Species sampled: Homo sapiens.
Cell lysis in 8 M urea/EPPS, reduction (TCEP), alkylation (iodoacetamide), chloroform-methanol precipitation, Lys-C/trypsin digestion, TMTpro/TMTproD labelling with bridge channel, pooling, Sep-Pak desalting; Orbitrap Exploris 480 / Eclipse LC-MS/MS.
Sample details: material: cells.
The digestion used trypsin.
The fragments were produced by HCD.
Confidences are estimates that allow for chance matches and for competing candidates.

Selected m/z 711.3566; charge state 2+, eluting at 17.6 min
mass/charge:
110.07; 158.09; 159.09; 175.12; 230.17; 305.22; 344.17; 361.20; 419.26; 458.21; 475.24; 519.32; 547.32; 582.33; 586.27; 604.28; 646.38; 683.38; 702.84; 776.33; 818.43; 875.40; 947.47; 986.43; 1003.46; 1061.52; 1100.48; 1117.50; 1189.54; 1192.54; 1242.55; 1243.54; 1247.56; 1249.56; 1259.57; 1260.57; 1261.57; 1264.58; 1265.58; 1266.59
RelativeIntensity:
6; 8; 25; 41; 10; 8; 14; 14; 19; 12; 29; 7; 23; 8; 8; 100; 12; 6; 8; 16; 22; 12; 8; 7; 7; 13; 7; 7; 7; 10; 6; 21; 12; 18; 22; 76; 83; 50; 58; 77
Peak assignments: 158.09 (y1-NH3), 159.09 (imm(W)), 175.12 (y1), 305.22 (whole tag), 344.17 (y2-NH3), 361.20 (y2), 419.26 (b1), 458.21 (y3-NH3), 475.24 (y3), 519.32 (a2), 547.32 (b2), 586.27 (y4-H2O), 604.28 (y4), 646.38 (b3), 702.84 (parent-NH3^2), 776.33 (y6), 818.43 (b5), 875.40 (y7), 947.47 (b6), 986.43 (y8-NH3), 1003.46 (y8), 1061.52 (b7)
Best match: (tmtpro)-NQVGDENWR
Probability correct: 99%
Modified residues: a TMTpro tag on the N-terminus; Chemical formula: C54[13C]7H93N17[15N]2O20; Theoretical neutral mass: 1420.7020 Da; Matched intensity: 46%; Taxon: Homo sapiens; Residues the ladder does not order: G4-D5